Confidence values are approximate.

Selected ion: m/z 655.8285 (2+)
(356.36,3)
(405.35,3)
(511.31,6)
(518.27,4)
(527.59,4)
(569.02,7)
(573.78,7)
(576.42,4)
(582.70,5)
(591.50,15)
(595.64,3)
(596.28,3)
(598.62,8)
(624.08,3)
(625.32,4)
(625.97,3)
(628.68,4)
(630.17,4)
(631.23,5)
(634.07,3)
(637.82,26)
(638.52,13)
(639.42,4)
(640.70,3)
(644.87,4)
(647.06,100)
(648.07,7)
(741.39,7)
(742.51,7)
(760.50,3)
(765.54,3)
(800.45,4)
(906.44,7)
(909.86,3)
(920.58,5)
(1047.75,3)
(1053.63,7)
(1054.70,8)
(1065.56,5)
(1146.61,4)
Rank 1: EKFEEHHQVK
Reliability: near certain, 99%
PTMs: none
Calculated monoisotopic mass: 1309.6415 Da
Precursor mass error: +0.7 ppm
Matched intensity: 49%
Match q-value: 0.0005
Source protein: ATP-dependent Clp protease ATP-binding subunit ClpL (clpL, Q99R88)
Position in protein: 277-286
Species: Staphylococcus aureus
Fragment ions: y3-H2O (356.36); b3 (405.35); y4 (511.31); y9^2+ (591.50); prec-H2O^2+ (647.06); y6-NH3 (760.50); b6 (800.45); y7 (906.44); y8 (1053.63); b8 (1065.56); b9-H2O (1146.61)

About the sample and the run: Species: Staphylococcus aureus subsp. aureus str. Newman. The proteins had been digested by trypsin. Fragmentation by CID. Fragment m/z values are accurate only to about 0.5.